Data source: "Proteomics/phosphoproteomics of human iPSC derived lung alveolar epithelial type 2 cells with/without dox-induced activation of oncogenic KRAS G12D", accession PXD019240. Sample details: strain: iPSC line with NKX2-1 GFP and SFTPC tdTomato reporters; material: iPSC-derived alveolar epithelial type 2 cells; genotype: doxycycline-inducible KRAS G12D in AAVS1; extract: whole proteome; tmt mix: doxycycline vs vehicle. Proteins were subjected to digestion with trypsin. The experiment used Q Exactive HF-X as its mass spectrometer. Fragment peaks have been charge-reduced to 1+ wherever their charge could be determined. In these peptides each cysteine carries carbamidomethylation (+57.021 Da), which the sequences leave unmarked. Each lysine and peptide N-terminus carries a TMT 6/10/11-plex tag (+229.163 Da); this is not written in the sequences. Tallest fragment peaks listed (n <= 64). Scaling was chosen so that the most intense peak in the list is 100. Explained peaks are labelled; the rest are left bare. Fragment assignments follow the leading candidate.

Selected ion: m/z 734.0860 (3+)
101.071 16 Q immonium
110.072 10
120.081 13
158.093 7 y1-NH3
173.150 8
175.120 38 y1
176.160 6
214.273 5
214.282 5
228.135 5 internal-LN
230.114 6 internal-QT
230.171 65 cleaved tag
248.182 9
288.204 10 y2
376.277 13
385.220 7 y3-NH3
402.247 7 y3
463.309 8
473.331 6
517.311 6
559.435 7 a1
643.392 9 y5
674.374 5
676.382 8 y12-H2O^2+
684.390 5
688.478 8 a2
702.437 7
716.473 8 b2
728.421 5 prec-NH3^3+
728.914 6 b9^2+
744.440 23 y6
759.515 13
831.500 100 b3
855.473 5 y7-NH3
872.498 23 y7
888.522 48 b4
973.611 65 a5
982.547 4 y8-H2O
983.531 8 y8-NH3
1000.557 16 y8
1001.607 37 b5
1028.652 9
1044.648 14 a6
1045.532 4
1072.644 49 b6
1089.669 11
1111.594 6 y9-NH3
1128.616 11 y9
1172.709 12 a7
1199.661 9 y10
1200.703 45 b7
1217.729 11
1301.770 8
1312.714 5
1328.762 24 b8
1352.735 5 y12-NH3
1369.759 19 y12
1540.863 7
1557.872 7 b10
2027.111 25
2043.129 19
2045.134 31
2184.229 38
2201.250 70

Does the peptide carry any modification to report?
No modifications to list.

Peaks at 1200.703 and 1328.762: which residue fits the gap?
A difference of 128.059 is observed; it matches glutamine (Q), residue mass 128.059.

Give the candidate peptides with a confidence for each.
KEDGLAQQQTQLNLR
ID confidence: 0.99

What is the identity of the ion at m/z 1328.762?
For m/z 1328.762, the assignment is b8: the first 8 residues (KEDGLAQQ), charge 1+.

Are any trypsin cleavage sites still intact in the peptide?
Cleavage was missed after K1, for a total of 1.

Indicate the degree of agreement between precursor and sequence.
Against the calculated m/z of 734.0865, the error is -0.7 ppm.

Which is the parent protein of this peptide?
Fatty acid synthase (FASN, P49327), residues 2206 to 2220.